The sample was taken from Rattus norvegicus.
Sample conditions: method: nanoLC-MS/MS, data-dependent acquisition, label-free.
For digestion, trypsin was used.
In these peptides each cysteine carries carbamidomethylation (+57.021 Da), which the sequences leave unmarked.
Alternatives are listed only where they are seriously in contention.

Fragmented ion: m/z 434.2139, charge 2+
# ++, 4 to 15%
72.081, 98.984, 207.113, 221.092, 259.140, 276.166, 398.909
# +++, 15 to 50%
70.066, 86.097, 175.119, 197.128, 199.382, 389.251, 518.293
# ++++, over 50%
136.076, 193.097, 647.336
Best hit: GYEELTR [99%]
Monoisotopic mass: 866.4134 Da | Precursor mass error: -0.2 ppm | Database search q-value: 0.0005 | From protein: Protein AMBP (Ambp, Q64240) | Position in protein: 342-348 | Protein's organism: Rattus norvegicus | Residues whose order the peaks leave open: G1-Y2
Ions assigned: a2 193.097, y5 647.336, immonium Y 136.076, immonium L/I 86.097, y4 518.293, y1 175.119, y3 389.251, b2 221.092, y2 276.166, y2-NH3 259.140